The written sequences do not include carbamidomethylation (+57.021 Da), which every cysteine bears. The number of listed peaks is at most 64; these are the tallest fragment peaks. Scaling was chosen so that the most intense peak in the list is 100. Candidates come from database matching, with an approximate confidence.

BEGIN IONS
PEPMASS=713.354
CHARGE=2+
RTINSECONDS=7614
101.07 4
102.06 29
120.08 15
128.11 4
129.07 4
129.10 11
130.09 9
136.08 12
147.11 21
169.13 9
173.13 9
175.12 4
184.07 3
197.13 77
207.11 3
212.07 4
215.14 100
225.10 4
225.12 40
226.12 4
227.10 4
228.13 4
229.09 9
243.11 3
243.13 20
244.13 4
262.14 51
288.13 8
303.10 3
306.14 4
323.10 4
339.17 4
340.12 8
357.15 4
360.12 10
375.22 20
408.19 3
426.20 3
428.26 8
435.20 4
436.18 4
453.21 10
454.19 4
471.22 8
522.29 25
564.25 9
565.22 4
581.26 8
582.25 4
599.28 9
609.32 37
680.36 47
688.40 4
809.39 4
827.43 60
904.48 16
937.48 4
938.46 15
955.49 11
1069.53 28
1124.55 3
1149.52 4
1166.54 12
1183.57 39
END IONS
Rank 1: [Formyl]-TLNNQFASFIDK 0.35 / T[Formyl]LNNQFASFIDK 0.10
Identified fragments, taking the likeliest candidate:
215.14,a2
827.43,y7
262.14,y2
680.36,y6
225.12,b2-H2O
1183.57,y10
609.32,y5
102.06,a1
1069.53,y9
522.29,y4
147.11,y1
243.13,b2
375.22,y3
120.08,immonium F
938.46,y8-NH3
1166.54,y10-NH3
129.10,y1-H2O
955.49,y8
453.21,b4-H2O
229.09,internal NN
130.09,y1-NH3
599.28,b5
288.13,internal FAS-H2O
581.26,b5-H2O
471.22,b4
454.19,b4-NH3
244.13,y2-H2O
339.17,b3-H2O
228.13,internal LN
101.07,immonium Q
937.48,y8-H2O
582.25,b5-NH3
306.14,internal FAS
243.11,internal NQ

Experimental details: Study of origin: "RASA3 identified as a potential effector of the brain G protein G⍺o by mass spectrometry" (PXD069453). The sample was prepared from Mus musculus. Whole brain lysate pretreated with GDP or GTPγS; anti-Gαo or control IgG crosslinked-bead IP; short SDS-PAGE gel plug, in-gel trypsin digestion; nanoACQUITY UPLC C18, Q Exactive Plus DDA HCD. Sample details: material: whole brain lysate immunoprecipitate; treatment: anti-Gαo IP, GDP; dose: 100 µM nucleotide; extract: gel plug in-gel tryptic digest. Protease: trypsin. Acquisition instrument: Q Exactive Plus.